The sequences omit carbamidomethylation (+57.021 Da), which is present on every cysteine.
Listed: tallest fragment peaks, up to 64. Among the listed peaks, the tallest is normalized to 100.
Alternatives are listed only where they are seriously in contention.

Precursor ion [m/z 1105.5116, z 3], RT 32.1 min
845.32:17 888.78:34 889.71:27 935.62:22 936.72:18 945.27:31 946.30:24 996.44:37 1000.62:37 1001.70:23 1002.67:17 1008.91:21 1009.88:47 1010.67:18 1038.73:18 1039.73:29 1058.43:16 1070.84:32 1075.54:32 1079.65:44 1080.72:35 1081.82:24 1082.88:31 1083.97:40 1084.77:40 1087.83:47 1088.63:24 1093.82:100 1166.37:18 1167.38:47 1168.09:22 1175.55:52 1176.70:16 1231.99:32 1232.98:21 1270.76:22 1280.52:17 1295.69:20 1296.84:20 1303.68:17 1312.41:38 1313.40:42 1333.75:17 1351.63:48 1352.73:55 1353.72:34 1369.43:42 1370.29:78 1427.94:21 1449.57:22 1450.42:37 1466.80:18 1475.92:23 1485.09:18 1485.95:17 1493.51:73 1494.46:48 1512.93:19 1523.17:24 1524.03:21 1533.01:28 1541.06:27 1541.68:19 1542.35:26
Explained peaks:
| m/z | ion |
|---|---|
| 935.62 | y9 |
| 1079.65 | y11 +GS |
| 1351.63 | y15 |
| 845.32 | y18++ +HSL |
| 888.78 | y19++ +S |
| 945.27 | y20++ +L |
| 1009.88 | y21++ +Q[+0.9840] |
| 1175.55 | y24++ +QGF |
| 1231.99 | y25++ +L |
| 1312.41 | y26++ +C |
| 1493.51 | y29++ +SCD |
| 1039.73 | b19++ |
| 1541.68 | b30++ |
| 1333.75 | y15-H2O |
| 1280.52 | b11-NH3 |
| 1475.92 | b29-H2O++ |
| 1080.72 | y11 13C |
Sequence: EAESCDCLQGFQ[+0.9840]LSHSLGGGTGSGM[+15.9949]GTLLISK
Conf.: 30%
Could also be: EAESCDCLQ[+0.9840]GFQLSHSLGGGTGSGM[+15.9949]GTLLISK (confidence 15%); EAESCDCLQGFQLSHSLGGGTGSGM[+15.9949]GTLLISK via the M+1 peak (confidence 15%)

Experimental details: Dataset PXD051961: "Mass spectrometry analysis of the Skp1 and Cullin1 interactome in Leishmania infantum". Taxonomy: Leishmania infantum. Conditions of this sample: material: promastigote cells; genotype: parental Cas9 T7 (untagged control); treatment: anti-myc pull-down, no bait (control); extract: anti-myc immunoprecipitate, on-bead tryptic digest. The proteins underwent trypsin digestion. Acquired on LTQ Orbitrap Velos with CID. Expect fragment mass errors of up to 0.5 m/z.